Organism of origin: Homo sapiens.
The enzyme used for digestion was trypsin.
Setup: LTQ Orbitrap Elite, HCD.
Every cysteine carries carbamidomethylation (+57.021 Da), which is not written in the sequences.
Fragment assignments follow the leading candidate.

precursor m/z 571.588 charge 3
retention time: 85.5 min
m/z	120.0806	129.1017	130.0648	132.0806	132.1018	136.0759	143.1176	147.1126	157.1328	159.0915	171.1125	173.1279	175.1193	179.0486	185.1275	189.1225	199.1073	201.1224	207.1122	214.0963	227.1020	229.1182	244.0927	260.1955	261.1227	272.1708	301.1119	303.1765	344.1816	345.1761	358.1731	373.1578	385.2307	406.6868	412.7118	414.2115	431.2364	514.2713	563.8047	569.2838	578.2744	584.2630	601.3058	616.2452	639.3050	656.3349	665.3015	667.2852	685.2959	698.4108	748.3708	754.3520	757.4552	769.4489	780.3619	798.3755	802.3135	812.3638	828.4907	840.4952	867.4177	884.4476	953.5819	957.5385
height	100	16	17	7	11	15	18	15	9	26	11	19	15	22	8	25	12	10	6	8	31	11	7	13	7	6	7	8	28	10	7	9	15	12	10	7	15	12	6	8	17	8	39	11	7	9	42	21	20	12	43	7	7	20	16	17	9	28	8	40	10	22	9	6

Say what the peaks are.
{"120.08": "immonium F", "159.09": "immonium W", "175.12": "y1", "301.11": "internal-NEG", "303.18": "y2", "345.18": "a2", "406.69": "y6 2+", "414.21": "y3-NH3", "431.24": "y3", "514.27": "y4-CH4SO", "578.27": "y4", "601.31": "y5-CH4SO", "616.25": "b4", "665.30": "y5", "748.37": "y6-CH4SO", "802.31": "b6", "812.36": "y6"}

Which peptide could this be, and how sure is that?
WWENEGVFSM(ox)QQR
Match probability: 0.99